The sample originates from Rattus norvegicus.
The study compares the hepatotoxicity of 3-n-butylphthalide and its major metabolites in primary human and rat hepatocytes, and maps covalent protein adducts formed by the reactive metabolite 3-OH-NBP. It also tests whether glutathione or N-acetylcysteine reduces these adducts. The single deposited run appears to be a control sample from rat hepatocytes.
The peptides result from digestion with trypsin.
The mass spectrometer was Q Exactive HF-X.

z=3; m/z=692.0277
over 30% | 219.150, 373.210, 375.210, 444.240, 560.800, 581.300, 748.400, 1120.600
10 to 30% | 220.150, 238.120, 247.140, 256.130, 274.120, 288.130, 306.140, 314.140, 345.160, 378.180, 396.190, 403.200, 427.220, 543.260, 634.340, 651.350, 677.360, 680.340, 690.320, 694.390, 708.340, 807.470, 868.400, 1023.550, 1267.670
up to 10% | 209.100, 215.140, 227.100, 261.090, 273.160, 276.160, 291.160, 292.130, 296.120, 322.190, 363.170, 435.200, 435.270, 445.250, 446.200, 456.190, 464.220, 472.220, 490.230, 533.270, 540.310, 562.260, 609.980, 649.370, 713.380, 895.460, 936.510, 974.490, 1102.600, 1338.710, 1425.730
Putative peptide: FVPTGFSAFPSELLHAPEK
Match confidence: 0.99
Modified residues: none | Calculated monoisotopic mass: 2073.0571 Da | Organism: Rattus norvegicus | Precursor neutral mass: 2073.061 Da | Cleavage: one end was not made by the enzyme | Residues whose order the peaks leave open: F1-V2, P3-T4, G5-F6, E18-K19
Fragment ions:
  219.150 a2
  238.120 internal PTG-H2O
  247.140 b2
  256.130 internal PTG
  274.120 internal GFS-H2O
  276.160 y2
  291.160 y5^2
  292.130 internal GFS
  322.190 internal LHA
  363.170 internal GFSA
  373.210 y3
  403.200 internal PTGF
  427.220 y4-NH3
  435.200 internal HAPE
  435.270 internal LLHA
  444.240 y4
  445.250 b4
  490.230 internal PTGFS
  560.800 y10^2
  581.300 y5
  609.980 y17^3
  634.340 y11^2
  677.360 y6-NH3
  694.390 y6
  713.380 y13^2
  807.470 y7
  936.510 y8
  1023.550 y9
  1102.600 y10-H2O
  1120.600 y10
  1267.670 y11
  1338.710 y12
  1425.730 y13